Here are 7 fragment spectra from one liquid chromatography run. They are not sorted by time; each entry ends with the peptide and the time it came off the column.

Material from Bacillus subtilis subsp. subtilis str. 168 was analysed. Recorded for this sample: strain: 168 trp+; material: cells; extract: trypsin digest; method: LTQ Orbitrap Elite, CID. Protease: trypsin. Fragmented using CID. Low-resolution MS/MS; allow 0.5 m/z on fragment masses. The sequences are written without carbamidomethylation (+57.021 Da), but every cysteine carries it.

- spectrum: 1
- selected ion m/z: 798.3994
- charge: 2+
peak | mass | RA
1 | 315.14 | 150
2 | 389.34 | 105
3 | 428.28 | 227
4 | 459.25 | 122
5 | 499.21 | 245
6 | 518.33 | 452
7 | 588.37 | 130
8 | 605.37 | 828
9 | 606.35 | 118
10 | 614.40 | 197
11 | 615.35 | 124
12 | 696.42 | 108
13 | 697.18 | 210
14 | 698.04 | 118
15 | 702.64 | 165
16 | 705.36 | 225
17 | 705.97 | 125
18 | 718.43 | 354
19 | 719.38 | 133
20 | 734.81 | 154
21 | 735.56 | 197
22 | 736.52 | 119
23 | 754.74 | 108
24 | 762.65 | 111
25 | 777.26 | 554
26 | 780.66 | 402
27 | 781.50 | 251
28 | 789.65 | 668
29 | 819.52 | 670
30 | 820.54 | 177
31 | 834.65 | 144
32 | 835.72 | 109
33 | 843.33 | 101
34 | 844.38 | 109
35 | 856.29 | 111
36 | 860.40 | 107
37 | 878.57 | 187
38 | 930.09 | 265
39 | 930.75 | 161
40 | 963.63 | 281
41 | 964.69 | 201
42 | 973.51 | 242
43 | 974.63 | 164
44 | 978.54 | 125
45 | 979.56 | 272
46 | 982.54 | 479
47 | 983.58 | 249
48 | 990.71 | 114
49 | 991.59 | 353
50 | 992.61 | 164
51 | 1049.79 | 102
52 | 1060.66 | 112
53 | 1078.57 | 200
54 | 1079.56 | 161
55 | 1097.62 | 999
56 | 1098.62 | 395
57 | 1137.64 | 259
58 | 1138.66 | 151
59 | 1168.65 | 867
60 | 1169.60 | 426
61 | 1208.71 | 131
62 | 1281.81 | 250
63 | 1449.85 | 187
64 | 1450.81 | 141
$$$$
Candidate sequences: {"GEQLADYTLSELEK": 0.90}
Labelled peaks: 315.14 b3, 389.34 y3, 428.28 b4, 499.21 b5, 518.33 y4, 588.37 y5-NH3, 605.37 y5, 606.35 y5 13C, 614.40 b6, 705.36 y12²⁺, 718.43 y6, 719.38 y6 13C, 777.26 b7, 789.65 parent-H2O²⁺, 819.52 y7, 820.54 y7 13C, 860.40 b8-H2O, 878.57 b8, 973.51 b9-H2O, 974.63 b9-H2O 13C, 982.54 y8, 983.58 y8 13C, 991.59 b9, 992.61 b9 13C, 1078.57 b10, 1097.62 y9, 1098.62 y9 13C, 1168.65 y10, 1169.60 y10 13C, 1281.81 y11, 1449.85 b13, 1450.81 b13 13C
RT (min): 98.2

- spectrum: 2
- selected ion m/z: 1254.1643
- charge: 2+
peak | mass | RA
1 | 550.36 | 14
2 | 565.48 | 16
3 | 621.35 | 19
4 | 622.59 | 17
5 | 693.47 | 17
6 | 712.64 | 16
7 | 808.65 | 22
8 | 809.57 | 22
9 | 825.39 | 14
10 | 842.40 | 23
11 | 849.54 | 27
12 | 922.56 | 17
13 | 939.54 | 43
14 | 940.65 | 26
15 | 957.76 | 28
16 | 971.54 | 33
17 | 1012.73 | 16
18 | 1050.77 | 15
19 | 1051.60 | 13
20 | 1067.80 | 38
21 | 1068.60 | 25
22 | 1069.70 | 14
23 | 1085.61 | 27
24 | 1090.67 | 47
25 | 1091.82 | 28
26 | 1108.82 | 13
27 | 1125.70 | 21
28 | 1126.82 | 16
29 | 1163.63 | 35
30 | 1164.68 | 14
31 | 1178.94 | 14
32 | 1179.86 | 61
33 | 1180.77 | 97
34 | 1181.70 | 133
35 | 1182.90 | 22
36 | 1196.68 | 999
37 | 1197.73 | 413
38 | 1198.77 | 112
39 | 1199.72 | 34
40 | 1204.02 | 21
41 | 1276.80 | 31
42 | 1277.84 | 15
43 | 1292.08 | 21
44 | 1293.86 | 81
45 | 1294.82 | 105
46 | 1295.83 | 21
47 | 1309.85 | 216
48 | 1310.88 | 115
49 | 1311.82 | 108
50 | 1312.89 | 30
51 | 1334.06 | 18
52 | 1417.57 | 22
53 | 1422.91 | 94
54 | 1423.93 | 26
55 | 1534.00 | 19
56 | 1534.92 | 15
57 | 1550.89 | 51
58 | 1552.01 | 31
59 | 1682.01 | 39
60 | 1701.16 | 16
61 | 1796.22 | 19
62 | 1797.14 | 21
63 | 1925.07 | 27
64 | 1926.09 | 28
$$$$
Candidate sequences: {"SVGLIIENMQLLPQYDAFTNLK": 0.99}
Labelled peaks: 565.48 b6-H2O, 693.47 y6, 809.57 b8-NH3, 939.54 b9-H2O, 957.76 b9, 971.54 y8, 1085.61 b10, 1180.77 b11-H2O, 1181.70 b11-NH3, 1196.68 y10, 1197.73 y10 13C, 1198.77 b11, 1199.72 b11 13C, 1293.86 b12-H2O, 1294.82 b12-NH3, 1295.83 b12-NH3 13C, 1309.85 y11, 1310.88 y11 13C, 1422.91 y12, 1423.93 y12 13C, 1550.89 y13, 1552.01 y13 13C, 1925.07 y16, 1926.09 y16 13C
RT (min): 147.6

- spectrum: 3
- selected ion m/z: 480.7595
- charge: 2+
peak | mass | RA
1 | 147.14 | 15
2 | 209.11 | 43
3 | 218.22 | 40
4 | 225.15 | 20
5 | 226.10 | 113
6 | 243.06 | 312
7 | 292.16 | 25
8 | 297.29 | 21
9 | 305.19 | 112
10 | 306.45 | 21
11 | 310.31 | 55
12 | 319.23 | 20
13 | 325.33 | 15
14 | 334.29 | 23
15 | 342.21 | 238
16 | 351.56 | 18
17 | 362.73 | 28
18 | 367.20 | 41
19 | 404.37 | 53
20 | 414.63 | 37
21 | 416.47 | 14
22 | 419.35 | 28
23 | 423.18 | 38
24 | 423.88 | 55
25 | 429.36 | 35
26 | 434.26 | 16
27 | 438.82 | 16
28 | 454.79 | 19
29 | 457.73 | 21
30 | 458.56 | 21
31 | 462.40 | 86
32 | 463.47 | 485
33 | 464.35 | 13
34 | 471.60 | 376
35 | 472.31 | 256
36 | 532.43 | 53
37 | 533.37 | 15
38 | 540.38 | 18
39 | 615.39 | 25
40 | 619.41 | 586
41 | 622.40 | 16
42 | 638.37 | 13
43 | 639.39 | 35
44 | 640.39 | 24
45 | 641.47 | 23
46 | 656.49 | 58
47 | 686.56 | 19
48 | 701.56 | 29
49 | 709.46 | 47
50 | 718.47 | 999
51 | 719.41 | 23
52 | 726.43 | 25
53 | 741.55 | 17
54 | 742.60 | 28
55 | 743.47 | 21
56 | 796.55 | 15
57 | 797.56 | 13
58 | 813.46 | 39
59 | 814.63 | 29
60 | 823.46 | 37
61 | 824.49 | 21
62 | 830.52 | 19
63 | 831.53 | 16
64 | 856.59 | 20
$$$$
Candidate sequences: {"NQVSQVSAK": 0.99}
Labelled peaks: 218.22 y2, 225.15 b2-H2O, 226.10 b2-NH3, 243.06 b2, 305.19 y3, 342.21 b3, 404.37 y4, 429.36 b4, 471.60 parent-H2O²⁺, 532.43 y5, 533.37 y5 13C, 619.41 y6, 639.39 b6-NH3, 656.49 b6, 718.47 y7, 719.41 y7 13C, 726.43 b7-NH3
RT (min): 12.4

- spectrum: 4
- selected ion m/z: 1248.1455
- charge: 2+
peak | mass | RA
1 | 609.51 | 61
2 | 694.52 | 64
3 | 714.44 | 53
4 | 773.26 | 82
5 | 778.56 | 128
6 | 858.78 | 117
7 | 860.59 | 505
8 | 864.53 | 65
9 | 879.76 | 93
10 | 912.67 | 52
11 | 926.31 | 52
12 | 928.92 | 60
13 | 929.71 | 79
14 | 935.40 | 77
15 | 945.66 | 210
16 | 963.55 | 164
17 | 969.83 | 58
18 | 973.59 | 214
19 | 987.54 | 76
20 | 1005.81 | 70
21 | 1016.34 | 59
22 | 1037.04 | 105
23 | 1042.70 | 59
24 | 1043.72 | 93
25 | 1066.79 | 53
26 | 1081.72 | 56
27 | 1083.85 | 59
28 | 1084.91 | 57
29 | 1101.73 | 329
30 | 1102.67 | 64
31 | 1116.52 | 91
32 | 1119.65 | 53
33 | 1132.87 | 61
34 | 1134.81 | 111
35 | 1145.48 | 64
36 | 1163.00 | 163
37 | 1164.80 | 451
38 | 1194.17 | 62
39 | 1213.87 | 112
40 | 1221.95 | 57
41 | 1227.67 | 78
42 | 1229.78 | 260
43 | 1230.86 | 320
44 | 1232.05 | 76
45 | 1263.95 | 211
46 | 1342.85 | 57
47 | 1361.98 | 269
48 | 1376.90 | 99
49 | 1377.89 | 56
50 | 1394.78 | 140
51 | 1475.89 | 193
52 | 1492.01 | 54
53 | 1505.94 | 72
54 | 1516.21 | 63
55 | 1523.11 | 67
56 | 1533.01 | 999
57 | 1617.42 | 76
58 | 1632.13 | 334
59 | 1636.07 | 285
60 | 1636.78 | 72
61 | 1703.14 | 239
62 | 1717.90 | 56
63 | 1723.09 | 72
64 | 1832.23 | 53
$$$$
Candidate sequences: {"GIYGEGSEAVGNIFQISNQITLGK": 0.99}
Labelled peaks: 860.59 y8, 864.53 b9, 945.66 b10-H2O, 963.55 b10, 973.59 y9, 1081.72 y21²⁺, 1083.85 y10-H2O, 1101.73 y10, 1102.67 y10 13C, 1116.52 b12-H2O, 1134.81 b12, 1229.78 b13-H2O, 1230.86 y11-H2O or b13-NH3, 1361.98 y12, 1376.90 b14-H2O, 1394.78 b14, 1475.89 y13, 1505.94 b15-NH3, 1533.01 y14, 1632.13 y15, 1636.07 b16, 1703.14 y16, 1723.09 b17, 1832.23 y17
RT (min): 138.2

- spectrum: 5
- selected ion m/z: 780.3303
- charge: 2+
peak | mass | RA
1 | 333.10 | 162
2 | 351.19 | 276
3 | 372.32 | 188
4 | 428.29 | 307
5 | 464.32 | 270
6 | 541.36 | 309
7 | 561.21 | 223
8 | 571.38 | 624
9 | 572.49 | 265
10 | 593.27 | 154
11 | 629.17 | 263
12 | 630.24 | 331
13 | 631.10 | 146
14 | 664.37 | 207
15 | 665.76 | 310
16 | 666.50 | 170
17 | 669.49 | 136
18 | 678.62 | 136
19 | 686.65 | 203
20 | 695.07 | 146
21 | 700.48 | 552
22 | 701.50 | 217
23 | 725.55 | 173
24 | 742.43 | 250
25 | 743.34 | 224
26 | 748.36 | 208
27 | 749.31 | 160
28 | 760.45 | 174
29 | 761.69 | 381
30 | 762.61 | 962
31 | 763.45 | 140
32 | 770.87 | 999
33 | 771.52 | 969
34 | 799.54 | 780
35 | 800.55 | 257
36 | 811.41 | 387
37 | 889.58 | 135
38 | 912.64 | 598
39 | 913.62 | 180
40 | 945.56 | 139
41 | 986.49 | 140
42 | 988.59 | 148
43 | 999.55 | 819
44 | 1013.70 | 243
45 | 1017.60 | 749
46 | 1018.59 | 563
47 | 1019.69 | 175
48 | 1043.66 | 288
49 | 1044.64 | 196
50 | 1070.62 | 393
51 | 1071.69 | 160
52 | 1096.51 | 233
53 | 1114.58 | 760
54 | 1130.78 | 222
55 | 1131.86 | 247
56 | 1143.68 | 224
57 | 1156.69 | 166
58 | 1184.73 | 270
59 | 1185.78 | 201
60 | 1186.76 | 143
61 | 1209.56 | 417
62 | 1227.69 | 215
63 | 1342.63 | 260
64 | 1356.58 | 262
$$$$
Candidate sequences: {"GCDLDGMM(ox)AEIFGK": 0.98}
Labelled peaks: 333.10 b3, 351.19 y3, 428.29 b4-H2O, 464.32 y4, 561.21 b5, 593.27 y5, 664.37 y6, 770.87 parent-H2O²⁺, 811.41 y7, 999.55 y9, 1096.51 b10 or y10-H2O, 1114.58 y10, 1209.56 b11, 1227.69 y11, 1342.63 y12, 1356.58 b12
RT (min): 105.4

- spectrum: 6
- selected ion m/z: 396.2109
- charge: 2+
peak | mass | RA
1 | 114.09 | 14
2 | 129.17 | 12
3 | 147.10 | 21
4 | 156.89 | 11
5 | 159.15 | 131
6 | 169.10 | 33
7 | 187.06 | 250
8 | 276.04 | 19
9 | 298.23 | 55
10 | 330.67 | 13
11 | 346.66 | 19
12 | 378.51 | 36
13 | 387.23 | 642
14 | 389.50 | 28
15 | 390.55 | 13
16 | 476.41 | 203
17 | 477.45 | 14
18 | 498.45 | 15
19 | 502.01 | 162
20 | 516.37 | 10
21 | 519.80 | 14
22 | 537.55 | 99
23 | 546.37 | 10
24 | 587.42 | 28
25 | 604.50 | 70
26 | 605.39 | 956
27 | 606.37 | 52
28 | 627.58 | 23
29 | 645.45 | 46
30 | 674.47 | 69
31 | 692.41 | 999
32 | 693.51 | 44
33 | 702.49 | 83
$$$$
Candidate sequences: {"VSESIEK": 0.99}
Labelled peaks: 147.10 y1, 159.15 a2, 169.10 b2-H2O, 187.06 b2, 298.23 b3-H2O, 387.23 parent-H2O²⁺, 389.50 y3, 476.41 y4, 477.45 y4 13C, 516.37 b5, 587.42 y5-H2O, 605.39 y5, 606.37 y5 13C, 645.45 b6, 674.47 y6-H2O, 692.41 y6, 693.51 y6 13C
RT (min): 14.1

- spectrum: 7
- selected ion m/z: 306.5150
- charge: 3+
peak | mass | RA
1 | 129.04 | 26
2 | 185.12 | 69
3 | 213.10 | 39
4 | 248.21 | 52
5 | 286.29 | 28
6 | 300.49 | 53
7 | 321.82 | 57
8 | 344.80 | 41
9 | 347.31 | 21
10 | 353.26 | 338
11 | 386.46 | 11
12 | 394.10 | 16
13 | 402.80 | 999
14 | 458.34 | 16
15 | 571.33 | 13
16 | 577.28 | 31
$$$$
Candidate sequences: {"IVKDDVTK": 0.99}
Labelled peaks: 129.04 y1-H2O, 185.12 a2, 213.10 b2, 248.21 y2, 286.29 b5²⁺, 300.49 parent-H2O³⁺, 347.31 y3, 353.26 y6²⁺, 402.80 y7²⁺, 571.33 b5, 577.28 y5
RT (min): 13.3